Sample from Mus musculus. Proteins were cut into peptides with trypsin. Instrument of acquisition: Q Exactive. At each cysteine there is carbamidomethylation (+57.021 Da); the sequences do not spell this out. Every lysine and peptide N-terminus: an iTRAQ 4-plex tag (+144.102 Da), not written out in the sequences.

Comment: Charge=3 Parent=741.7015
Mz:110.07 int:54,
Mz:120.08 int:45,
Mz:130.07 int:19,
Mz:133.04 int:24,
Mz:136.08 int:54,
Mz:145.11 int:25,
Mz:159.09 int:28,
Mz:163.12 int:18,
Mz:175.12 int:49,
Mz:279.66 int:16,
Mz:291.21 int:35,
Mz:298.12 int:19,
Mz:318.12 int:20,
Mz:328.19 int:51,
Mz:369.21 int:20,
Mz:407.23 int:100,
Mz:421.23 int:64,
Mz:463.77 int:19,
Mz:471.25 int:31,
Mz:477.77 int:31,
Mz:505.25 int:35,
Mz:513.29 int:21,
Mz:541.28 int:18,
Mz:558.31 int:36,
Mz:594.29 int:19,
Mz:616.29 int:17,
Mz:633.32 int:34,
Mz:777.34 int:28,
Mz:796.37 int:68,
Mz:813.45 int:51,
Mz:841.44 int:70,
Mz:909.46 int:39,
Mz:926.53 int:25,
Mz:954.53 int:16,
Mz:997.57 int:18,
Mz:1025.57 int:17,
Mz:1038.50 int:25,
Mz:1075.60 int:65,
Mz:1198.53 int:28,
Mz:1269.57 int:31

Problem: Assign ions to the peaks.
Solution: y1 175.12; y4 505.25; y5 633.32; y6 796.37; y7 909.46; y8 1038.50; y9 1198.53; y10 1269.57; b3 558.31; b3^2+ 279.66; b4^2+ 328.19; b5 841.44; b5^2+ 421.23; b6 954.53; b6^2+ 477.77; b7 1025.57; b7^2+ 513.29; y2-NH3 318.12; y5-NH3 616.29; b3-NH3 541.28; a5 813.45; a6 926.53; a7 997.57; imm. C(cam) 133.04; imm. Y 136.08; imm. W 159.09; tag ion 145.11

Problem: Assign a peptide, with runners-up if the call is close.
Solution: RQEPWIACELYQGLCR
Reliability: 99%
Also possible: none close